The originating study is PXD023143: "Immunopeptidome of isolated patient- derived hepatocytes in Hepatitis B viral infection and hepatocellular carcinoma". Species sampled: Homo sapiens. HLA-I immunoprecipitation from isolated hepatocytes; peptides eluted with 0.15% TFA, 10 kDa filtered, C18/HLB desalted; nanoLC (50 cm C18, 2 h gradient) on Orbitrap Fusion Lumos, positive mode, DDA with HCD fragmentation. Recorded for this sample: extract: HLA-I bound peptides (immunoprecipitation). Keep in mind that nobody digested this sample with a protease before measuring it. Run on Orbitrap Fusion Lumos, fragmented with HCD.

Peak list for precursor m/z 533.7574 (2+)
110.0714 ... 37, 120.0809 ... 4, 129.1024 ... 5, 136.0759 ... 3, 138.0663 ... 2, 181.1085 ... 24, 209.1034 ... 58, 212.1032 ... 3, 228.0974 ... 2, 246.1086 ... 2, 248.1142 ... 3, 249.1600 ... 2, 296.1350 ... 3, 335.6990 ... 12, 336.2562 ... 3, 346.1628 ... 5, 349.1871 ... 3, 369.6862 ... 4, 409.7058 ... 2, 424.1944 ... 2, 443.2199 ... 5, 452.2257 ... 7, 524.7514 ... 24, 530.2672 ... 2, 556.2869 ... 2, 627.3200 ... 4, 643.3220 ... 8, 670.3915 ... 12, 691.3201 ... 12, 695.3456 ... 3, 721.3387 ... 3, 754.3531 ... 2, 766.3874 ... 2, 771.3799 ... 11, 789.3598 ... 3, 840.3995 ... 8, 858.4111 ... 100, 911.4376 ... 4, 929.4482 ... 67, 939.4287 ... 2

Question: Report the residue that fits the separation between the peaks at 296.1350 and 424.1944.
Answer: Measured gap 128.0594 versus residue mass 128.0586: a match to glutamine (Q).

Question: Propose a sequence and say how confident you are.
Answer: HASQSARFY, 99%

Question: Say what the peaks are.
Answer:
immonium H: 110.07
immonium F: 120.08
immonium Y: 136.08
a2: 181.11
b2: 209.10
b3: 296.14
b7++: 369.69
b4: 424.19
b8++: 443.22
precursor-H2O++: 524.75
y4: 556.29
y5: 643.32
b7-NH3: 721.34
y6-NH3: 754.35
y6: 771.38
y7-H2O: 840.40
y7: 858.41
y8-H2O: 911.44
y8: 929.45

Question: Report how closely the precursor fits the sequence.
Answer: Taking 533.7569 as the calculated m/z, the error equals +1.0 ppm.